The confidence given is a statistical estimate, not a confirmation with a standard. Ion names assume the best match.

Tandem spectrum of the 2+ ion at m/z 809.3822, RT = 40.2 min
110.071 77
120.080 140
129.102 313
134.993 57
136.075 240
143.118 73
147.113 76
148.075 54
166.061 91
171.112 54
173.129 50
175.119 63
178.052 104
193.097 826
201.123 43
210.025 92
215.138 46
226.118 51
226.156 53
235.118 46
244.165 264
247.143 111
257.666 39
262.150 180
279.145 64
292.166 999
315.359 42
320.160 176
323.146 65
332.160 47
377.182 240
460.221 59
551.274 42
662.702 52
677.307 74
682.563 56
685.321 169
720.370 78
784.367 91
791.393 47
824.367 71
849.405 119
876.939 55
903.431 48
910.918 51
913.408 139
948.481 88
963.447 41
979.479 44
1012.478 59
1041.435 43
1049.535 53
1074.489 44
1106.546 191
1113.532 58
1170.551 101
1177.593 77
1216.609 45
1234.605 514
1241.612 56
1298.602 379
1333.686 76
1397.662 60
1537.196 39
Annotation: y1 at 175.119; y2 at 262.150; y6 at 784.367; y7 at 913.408; y8 at 1012.478; y9 at 1113.532; y10 at 1170.551; y12 at 1298.602; y13 at 1397.662; b2 at 320.160; b3 at 377.182; y6-CH4SO at 720.370; y7-CH4SO at 849.405; y8-CH4SO at 948.481; y10-CH4SO at 1106.546; y11-CH4SO at 1177.593; y12-CH4SO at 1234.605; b9-H2O at 963.447; a1 at 193.097; a2 at 292.166; internal TV-CO at 173.129; internal TV at 201.123; Imm-F at 120.080; Imm-Y at 136.075
Top hit: [Carbamidomethyl]-YVGAGTVEFIM[Oxidation]DSR [80%] or other [20%]

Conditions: The material is from Mus musculus. Sample conditions: material: keratinocytes; genotype: Cre-inducible TurboID-MAP3K1 transgenic. For digestion, trypsin was used. Fragmentation was carried out by HCD, with Orbitrap Eclipse as the instrument.